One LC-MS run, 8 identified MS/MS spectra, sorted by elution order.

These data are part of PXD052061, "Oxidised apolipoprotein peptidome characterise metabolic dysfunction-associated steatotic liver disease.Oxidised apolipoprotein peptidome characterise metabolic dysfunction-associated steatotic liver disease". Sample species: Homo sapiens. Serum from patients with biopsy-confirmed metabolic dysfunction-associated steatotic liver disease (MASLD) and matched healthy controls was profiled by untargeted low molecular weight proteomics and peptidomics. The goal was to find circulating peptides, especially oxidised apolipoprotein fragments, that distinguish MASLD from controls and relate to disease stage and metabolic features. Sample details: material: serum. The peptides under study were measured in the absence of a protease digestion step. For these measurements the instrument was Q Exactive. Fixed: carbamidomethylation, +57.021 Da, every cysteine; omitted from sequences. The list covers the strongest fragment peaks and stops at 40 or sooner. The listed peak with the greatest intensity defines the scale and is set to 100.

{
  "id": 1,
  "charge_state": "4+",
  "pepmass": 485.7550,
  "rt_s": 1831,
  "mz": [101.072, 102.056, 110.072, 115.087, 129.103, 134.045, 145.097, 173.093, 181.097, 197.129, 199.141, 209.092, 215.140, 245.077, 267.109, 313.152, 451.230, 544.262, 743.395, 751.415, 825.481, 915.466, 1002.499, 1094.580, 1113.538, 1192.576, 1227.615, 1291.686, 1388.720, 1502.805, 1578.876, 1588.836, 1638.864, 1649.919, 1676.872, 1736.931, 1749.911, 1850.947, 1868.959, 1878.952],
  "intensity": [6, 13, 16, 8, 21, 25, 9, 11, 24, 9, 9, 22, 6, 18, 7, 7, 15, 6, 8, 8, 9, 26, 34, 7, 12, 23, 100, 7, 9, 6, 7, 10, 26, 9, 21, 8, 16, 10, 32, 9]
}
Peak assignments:
| m/z | ion |
|---|---|
| 1868.959 | y17+ |
| 1638.864 | y15+ |
| 134.045 | y1+ |
| 245.077 | y2-H2O+ |
| 110.072 | immonium H |
| 1749.911 | y16-H2O+ |
| 102.056 | immonium E |
| 173.093 | b2+ |
| 1850.947 | y17-H2O+ |
| 1388.720 | y13+ |
| 145.097 | a2+ |
| 743.395 | y7+ |
| 751.415 | y14++ |
| 544.262 | y5+ |
Shortlist:
  ATEHLSTLSEKAKPALED: 0.90
Chemical formula: C83H138N22O31
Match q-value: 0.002
Neutral mass: 1938.991 Da

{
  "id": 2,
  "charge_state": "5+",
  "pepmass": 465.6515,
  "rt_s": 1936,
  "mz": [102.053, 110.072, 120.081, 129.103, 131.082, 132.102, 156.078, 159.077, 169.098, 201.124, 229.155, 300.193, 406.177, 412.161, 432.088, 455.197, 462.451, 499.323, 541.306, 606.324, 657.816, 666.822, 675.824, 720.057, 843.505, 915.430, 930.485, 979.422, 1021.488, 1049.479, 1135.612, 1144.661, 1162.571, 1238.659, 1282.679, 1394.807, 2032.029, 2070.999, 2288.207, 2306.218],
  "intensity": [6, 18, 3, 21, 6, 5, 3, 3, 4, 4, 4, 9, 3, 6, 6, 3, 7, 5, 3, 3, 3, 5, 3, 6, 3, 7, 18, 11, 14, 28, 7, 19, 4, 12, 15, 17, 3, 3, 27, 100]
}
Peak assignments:
| m/z | ion |
|---|---|
| 1049.479 | b9-H2O+ |
| 1144.661 | y11+ |
| 110.072 | immonium H |
| 1394.807 | y13+ |
| 300.193 | y3+ |
| 412.161 | b3-H2O+ |
| 102.053 | a1+ |
| 132.102 | y1+ |
| 499.323 | y5+ |
| 1162.571 | b10-H2O+ |
| 675.824 | b12-H2O++ |
Shortlist:
  EYHAKATEHLSTLSEKAKPAL: 0.90
Chemical formula: C103H166N28O33
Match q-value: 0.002
Neutral mass: 2323.221 Da

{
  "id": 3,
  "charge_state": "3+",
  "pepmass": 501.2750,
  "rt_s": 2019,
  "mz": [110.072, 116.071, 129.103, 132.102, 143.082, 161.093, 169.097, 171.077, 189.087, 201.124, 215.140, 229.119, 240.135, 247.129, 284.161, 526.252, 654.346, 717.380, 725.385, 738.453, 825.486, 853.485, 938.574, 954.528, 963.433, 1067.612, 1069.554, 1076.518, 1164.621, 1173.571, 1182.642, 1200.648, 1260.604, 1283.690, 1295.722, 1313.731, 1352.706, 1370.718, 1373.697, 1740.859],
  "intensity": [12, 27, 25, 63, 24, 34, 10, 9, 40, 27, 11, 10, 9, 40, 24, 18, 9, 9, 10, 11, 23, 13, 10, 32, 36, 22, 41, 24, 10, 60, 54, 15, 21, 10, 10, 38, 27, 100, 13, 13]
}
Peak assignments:
| m/z | ion |
|---|---|
| 1370.718 | b13+ |
| 132.102 | y1+ |
| 1182.642 | y11-H2O+ |
| 247.129 | y2+ |
| 189.087 | b2+ |
| 1313.731 | y12+ |
| 161.093 | a2+ |
| 201.124 | internal LS |
| 1352.706 | b13-H2O+ |
| 284.161 | b3-H2O+ |
| 526.252 | internal PALED |
| 1200.648 | y11+ |
| 215.140 | internal TL |
| 169.097 | internal PA |
| 229.119 | y2-H2O+ |
| 1295.722 | y12-H2O+ |
| 717.380 | b7+ |
| 171.077 | b2-H2O+ |
Shortlist:
  STLSEKAKPALEDL: 0.90
Chemical formula: C65H112N16O24
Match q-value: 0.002
Neutral mass: 1500.803 Da

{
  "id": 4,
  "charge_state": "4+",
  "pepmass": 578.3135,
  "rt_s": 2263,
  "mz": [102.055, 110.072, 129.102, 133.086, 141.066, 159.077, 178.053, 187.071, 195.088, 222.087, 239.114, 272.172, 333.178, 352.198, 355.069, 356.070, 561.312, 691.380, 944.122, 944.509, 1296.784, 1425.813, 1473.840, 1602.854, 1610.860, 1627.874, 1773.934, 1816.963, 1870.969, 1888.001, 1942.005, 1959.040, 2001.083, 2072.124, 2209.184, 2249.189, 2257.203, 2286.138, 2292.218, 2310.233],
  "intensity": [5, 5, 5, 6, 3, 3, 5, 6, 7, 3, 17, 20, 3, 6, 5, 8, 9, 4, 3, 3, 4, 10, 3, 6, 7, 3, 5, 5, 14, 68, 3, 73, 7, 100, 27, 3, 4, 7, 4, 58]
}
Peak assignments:
| m/z | ion |
|---|---|
| 2072.124 | y18+ |
| 1959.040 | y17+ |
| 1888.001 | y16+ |
| 2310.233 | precursor+ |
| 2209.184 | y19+ |
| 239.114 | b2+ |
| 1870.969 | y16-NH3+ |
| 1610.860 | y14-NH3+ |
| 352.198 | b3+ |
| 102.055 | immonium E |
| 110.072 | immonium H |
| 1773.934 | y15-NH3+ |
| 1296.784 | y11+ |
| 691.380 | y18+++ |
| 944.509 | y16++ |
| 333.178 | b6-H2O++ |
| 1942.005 | y17-NH3+ |
| 1627.874 | y14+ |
Shortlist:
  THLAPYSDELRQRLAARLEA: 0.90
Chemical formula: C100H164N32O31
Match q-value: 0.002
Neutral mass: 2309.225 Da

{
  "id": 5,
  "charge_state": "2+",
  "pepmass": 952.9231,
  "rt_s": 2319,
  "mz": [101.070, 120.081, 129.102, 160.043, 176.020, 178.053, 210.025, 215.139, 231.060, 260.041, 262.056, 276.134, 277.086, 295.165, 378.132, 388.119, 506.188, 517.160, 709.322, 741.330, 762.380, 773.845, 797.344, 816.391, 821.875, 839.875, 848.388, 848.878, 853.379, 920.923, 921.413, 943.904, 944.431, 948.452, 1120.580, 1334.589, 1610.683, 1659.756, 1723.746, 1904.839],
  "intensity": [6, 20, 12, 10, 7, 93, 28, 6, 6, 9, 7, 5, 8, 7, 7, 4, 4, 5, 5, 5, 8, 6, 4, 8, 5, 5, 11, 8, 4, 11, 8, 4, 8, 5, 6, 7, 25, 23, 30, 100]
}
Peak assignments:
| m/z | ion |
|---|---|
| 1904.839 | precursor+ |
| 1723.746 | b13+ |
| 1610.683 | b12+ |
| 1659.756 | b13-CH4SO+ |
| 120.081 | immonium F |
| 920.923 | precursor-CH4SO++ |
| 762.380 | b6+ |
| 378.132 | b3+ |
| 295.165 | y2+ |
| 1334.589 | b10+ |
| 101.070 | immonium Q |
| 231.060 | b2+ |
| 948.452 | b7+ |
| 741.330 | b11++ |
| 943.904 | precursor-H2O++ |
| 853.379 | b13-H2O++ |
| 797.344 | b12-NH3++ |
| 506.188 | b4+ |
Shortlist:
  DDFQKKWQEEM(ox)ELY: 0.99
Chemical formula: C85H121N19O29S
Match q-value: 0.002
Neutral mass: 1903.832 Da

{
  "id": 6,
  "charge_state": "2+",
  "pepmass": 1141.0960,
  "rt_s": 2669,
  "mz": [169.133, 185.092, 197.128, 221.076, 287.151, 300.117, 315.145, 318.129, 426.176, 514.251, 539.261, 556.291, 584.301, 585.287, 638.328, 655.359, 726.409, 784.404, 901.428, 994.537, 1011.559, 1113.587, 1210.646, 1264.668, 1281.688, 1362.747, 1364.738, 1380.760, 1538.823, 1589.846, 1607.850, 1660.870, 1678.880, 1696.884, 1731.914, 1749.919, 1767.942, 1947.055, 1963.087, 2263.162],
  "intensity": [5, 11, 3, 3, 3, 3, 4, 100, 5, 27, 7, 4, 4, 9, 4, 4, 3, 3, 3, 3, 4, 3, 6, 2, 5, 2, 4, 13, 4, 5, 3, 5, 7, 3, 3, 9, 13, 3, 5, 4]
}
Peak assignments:
| m/z | ion |
|---|---|
| 318.129 | y3+ |
| 514.251 | y5+ |
| 1380.760 | b13+ |
| 1767.942 | b18+ |
| 185.092 | internal PS |
| 585.287 | y6+ |
| 1749.919 | b18-H2O+ |
| 1678.880 | b17-H2O+ |
| 539.261 | b5-NH3+ |
| 1210.646 | b11+ |
| 169.133 | internal PV-CO |
| 1281.688 | b12+ |
| 426.176 | b4-NH3+ |
| 1011.559 | b9+ |
| 315.145 | b2+ |
| 1538.823 | b15+ |
| 556.291 | b5+ |
| 638.328 | b6-NH3+ |
| 655.359 | b6+ |
| 221.076 | y2+ |
| 197.128 | internal PV |
| 784.404 | b7+ |
| 1696.884 | b17+ |
| 901.428 | y10+ |
| 1607.850 | b16-H2O+ |
| 287.151 | a2+ |
| 300.117 | y3-H2O+ |
| 1947.055 | b20-NH3+ |
| 994.537 | b9-NH3+ |
| 1264.668 | b12-NH3+ |
| 1362.747 | b13-H2O+ |
Shortlist:
  QWAGLVEKVQAAVGTSAAPVPSD: 0.99
Chemical formula: C101H161N27O33
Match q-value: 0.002
Neutral mass: 2280.177 Da

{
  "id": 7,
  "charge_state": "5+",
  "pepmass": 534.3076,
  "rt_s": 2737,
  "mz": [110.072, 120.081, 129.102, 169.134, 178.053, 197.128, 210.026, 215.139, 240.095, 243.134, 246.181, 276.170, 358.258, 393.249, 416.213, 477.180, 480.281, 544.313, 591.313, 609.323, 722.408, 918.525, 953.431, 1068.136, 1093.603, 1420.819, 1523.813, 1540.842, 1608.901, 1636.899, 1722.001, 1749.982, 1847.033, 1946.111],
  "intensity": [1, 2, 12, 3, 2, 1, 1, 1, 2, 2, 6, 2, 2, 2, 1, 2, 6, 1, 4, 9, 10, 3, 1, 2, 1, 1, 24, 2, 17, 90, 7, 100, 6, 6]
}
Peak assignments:
| m/z | ion |
|---|---|
| 1749.982 | b16+ |
| 1636.899 | b15+ |
| 1523.813 | b14+ |
| 1608.901 | a15+ |
| 722.408 | y6+ |
| 609.323 | y5+ |
| 480.281 | y4+ |
| 1946.111 | b18+ |
| 1847.033 | b17+ |
| 246.181 | y2+ |
| 591.313 | y5-H2O+ |
| 918.525 | y8+ |
| 276.170 | internal FK |
| 120.081 | immonium F |
| 243.134 | internal LE |
| 393.249 | y3+ |
| 416.213 | b4+ |
| 215.139 | internal LE-CO |
| 197.128 | y3++ |
| 544.313 | b5+ |
Shortlist:
  SEKAKPALEDLRQGLLPVLESFKV: 0.90
Chemical formula: C121H203N31O36
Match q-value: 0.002
Neutral mass: 2666.502 Da

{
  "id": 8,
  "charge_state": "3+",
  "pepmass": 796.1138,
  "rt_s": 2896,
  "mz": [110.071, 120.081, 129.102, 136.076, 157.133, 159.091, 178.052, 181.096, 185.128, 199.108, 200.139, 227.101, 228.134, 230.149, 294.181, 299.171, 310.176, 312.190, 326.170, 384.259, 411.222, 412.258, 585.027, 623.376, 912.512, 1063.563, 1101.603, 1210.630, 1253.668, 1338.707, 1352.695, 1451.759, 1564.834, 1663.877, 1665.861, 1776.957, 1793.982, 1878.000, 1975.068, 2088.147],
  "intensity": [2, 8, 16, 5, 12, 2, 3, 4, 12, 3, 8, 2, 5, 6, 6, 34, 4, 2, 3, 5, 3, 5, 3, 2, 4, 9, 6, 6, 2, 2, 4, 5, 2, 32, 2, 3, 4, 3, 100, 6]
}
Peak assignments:
| m/z | ion |
|---|---|
| 1975.068 | y17+ |
| 299.171 | b3+ |
| 1663.877 | y14+ |
| 185.128 | b2+ |
| 157.133 | a2+ |
| 1063.563 | y9+ |
| 200.139 | internal LN-CO |
| 120.081 | immonium F |
| 1101.603 | y19++ |
| 230.149 | internal TK |
| 2088.147 | y18+ |
| 1210.630 | y10+ |
| 384.259 | a4+ |
| 228.134 | internal LN |
| 136.076 | immonium Y |
| 412.258 | b4+ |
| 310.176 | y2+ |
| 181.096 | internal PT-H2O |
| 1878.000 | y16+ |
| 326.170 | internal PEV |
| 411.222 | y3+ |
| 1776.957 | y15+ |
| 199.108 | internal PT |
| 623.376 | y5+ |
| 227.101 | internal PE |
| 1338.707 | y11+ |
| 312.190 | y5++ |
Shortlist:
  ALNLPTLPEVKFPEVDVLTKY: 0.99
Chemical formula: C113H180N24O32
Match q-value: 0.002
Neutral mass: 2385.320 Da